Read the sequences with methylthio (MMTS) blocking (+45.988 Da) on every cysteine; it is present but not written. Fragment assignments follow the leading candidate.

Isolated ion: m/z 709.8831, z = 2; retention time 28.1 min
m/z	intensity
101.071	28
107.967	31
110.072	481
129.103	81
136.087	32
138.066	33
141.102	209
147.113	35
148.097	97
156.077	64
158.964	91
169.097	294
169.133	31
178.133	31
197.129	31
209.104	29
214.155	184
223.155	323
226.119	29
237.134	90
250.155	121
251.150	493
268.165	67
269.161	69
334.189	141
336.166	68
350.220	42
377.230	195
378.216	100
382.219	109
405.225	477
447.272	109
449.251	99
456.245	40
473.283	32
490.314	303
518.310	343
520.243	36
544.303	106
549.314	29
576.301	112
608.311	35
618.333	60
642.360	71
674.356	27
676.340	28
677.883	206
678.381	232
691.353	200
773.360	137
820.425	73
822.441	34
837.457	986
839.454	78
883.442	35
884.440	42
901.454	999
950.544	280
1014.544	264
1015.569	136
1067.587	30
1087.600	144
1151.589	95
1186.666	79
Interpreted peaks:
m/z 101.071: immonium Q
m/z 110.072: immonium H
m/z 129.103: y1-H2O
m/z 141.102: a2
m/z 147.113: y1
m/z 169.097: b2
m/z 250.155: b3-H2O
m/z 268.165: b3
m/z 334.189: internal PVH
m/z 350.220: internal VHL
m/z 377.230: a4
m/z 382.219: internal PQR
m/z 405.225: b4
m/z 447.272: internal PVHL
m/z 456.245: y4-CH4SO
m/z 490.314: a5
m/z 518.310: b5
m/z 520.243: y4
m/z 544.303: y9-CH4SO^2+
m/z 576.301: y9^2+
m/z 608.311: internal PQRPE
m/z 642.360: y11-CH4SO^2+
m/z 674.356: y11^2+
m/z 676.340: y5
m/z 677.883: prec-CH4SO^2+
m/z 678.381: prec-CH4SO^2+ isotope
m/z 837.457: y7-CH4SO
m/z 883.442: y7-H2O
m/z 884.440: y7-NH3
m/z 901.454: y7
m/z 950.544: y8-CH4SO
m/z 1014.544: y8
m/z 1087.600: y9-CH4SO
m/z 1151.589: y9
m/z 1186.666: y10-CH4SO
Top candidate: APVHLPQRPEM[Oxidation]K
Posterior probability: 90%
Alternative assignments: APVHLPQRP[Oxidation]EMK - 10%
The peaks do not settle the modification site.
Modifications: oxidation on M11 | Precursor mass error: +1.2 ppm | Explained intensity: 71% | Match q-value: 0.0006 | Taxon: Homo sapiens | Neutral mass: 1417.752 Da | Order taken from the database: P6-Q7, P9-M11

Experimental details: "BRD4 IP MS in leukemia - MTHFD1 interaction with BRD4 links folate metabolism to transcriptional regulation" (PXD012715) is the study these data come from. In terms of species, the sample is from Homo sapiens. Experimental condition: material: nuclear extract of leukemia cells; extract: BRD4 immunopurification, on-bead digest. Enzyme: trypsin. Acquisition: HCD on Q Exactive.